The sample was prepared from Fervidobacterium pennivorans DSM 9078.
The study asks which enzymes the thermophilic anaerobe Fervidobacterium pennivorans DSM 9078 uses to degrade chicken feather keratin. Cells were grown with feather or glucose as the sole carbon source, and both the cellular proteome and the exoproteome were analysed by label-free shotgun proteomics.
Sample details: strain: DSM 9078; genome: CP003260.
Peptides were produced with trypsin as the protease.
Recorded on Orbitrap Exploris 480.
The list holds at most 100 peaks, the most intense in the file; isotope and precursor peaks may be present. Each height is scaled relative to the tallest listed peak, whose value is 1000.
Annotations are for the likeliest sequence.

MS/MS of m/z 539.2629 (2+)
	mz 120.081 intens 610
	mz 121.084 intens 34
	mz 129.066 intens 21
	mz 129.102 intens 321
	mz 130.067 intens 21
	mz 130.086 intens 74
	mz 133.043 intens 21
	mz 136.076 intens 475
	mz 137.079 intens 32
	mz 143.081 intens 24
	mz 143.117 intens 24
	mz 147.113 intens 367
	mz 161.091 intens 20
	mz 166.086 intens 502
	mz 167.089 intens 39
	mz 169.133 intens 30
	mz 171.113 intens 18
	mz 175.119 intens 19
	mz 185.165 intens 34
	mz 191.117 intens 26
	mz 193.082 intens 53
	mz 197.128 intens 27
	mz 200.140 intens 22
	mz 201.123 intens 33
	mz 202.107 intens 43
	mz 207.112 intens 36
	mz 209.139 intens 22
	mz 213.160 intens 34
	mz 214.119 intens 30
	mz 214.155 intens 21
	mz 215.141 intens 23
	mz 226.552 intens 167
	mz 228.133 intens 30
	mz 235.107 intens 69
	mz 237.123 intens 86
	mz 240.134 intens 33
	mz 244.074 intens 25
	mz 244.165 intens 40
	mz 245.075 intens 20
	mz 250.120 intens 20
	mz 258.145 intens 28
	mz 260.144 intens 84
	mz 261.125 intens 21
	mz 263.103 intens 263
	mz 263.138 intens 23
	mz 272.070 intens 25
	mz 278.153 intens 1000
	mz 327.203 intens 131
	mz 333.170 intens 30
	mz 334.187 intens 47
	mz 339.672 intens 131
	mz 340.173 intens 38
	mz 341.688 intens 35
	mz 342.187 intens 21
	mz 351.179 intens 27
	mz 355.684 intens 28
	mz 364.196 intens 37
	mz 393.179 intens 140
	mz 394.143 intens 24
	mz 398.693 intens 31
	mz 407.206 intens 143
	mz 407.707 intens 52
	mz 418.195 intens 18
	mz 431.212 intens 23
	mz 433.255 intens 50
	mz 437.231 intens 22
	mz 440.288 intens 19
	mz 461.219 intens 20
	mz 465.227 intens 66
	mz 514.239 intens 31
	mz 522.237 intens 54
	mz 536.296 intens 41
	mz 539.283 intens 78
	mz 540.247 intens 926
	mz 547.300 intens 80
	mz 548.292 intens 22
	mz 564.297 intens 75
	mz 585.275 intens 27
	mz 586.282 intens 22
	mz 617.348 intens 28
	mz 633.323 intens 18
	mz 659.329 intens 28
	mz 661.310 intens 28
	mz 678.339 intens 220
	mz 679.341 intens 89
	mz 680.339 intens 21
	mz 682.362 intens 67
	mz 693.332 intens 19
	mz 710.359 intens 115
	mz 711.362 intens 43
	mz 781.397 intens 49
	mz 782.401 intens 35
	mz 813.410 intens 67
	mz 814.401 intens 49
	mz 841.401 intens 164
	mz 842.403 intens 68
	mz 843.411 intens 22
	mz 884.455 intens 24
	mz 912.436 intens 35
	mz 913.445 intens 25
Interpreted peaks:
120.081 → Imm-F
121.084 → Imm-F 13C
136.076 → Imm-Y
137.079 → Imm-Y 13C
166.086 → y1
167.089 → y1 13C
237.123 → y2
334.187 → internal-PVH
339.672 → b6++
340.173 → b6++ 13C
351.179 → internal-HVN
433.255 → internal-PVHV
437.231 → a4
465.227 → b4
514.239 → internal-HVNY
547.300 → internal-PVHVN
564.297 → b5
661.310 → b6-NH3
678.339 → b6
679.341 → b6 13C
680.339 → b6 13C2
710.359 → internal-PVHVNY
711.362 → internal-PVHVNY 13C
813.410 → a7
841.401 → b7
842.403 → b7 13C
843.411 → b7 13C2
912.436 → b8
913.445 → b8 13C
Ranked matches:
1. MPVHVNYAF (95%)
Chemical formula: C51H72N12O12S
Precursor error: -0.1 ppm
Matched intensity: 37%
Bonds covered: 5 of 8
Protein: ABC-type sugar transport system, periplasmic component (Ferpe_0452, H9UAP9)
Observed mass: 1076.511 Da
Peptide ends: one end was not made by the enzyme